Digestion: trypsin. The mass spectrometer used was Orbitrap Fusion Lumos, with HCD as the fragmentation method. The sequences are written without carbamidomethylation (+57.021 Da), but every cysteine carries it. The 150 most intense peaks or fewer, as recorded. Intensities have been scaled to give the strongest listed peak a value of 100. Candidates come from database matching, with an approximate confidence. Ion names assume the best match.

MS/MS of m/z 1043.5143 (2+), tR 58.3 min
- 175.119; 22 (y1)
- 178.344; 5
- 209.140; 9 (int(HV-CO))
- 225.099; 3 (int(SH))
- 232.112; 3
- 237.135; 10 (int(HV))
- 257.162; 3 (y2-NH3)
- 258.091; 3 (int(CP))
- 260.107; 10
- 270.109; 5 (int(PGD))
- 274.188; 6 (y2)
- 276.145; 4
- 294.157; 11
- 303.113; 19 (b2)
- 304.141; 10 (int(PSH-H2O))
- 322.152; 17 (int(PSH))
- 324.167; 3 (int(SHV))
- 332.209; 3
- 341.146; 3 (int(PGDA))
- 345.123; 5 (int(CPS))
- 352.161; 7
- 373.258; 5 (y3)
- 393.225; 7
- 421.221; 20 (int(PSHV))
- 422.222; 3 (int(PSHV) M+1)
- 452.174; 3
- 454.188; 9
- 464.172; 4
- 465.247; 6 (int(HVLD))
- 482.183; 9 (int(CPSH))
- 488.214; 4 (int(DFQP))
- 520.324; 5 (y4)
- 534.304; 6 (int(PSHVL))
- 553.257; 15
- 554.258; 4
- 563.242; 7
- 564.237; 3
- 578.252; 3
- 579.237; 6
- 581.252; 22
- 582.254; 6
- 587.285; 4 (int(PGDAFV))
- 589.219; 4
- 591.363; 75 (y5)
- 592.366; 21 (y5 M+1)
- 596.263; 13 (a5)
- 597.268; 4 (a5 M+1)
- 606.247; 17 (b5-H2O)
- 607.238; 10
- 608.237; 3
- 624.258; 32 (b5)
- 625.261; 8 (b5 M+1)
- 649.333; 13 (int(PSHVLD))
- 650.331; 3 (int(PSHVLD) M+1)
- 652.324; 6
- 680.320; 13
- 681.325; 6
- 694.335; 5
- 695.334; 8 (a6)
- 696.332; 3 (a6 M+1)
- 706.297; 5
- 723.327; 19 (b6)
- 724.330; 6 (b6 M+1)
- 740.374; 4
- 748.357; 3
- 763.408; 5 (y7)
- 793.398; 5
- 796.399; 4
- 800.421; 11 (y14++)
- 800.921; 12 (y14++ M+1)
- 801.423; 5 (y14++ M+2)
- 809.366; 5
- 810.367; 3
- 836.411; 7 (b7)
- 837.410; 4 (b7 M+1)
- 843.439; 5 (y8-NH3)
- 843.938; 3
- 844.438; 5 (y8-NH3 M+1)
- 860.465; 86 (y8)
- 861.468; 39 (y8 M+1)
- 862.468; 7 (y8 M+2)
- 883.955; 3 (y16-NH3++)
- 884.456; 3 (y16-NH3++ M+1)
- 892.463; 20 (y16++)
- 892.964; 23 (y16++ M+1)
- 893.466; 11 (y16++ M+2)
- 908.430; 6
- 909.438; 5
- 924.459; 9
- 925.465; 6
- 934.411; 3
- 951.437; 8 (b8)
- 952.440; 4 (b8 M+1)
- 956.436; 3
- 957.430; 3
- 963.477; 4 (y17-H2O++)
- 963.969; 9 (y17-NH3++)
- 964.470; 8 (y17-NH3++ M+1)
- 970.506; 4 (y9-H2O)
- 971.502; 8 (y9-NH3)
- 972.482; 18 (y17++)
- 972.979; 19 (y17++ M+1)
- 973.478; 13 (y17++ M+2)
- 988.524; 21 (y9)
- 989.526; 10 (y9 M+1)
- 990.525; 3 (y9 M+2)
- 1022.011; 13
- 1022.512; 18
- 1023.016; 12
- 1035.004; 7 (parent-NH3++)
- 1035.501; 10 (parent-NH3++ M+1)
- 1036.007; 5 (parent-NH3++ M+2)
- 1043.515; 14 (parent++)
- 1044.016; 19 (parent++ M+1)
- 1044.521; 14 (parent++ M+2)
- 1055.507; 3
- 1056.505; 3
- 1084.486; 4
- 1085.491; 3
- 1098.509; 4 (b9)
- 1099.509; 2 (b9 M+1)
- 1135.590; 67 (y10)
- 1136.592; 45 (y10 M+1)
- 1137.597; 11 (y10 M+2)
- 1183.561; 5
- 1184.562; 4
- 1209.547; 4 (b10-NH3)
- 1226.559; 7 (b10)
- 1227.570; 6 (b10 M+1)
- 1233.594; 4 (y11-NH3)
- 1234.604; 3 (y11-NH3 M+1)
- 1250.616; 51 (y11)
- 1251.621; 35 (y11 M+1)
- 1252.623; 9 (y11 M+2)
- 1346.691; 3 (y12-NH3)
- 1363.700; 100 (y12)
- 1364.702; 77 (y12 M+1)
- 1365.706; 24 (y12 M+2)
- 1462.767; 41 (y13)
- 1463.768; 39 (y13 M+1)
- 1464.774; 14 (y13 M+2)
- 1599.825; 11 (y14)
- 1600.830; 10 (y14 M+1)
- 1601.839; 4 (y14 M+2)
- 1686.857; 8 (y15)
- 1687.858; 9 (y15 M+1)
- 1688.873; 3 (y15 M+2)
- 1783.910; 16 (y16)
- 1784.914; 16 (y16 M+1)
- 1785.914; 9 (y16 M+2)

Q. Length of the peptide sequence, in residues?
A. 18 residues.

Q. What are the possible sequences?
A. {"[Carbamyl]-VCPSHVLDFQPGDAFVVR": "85%"}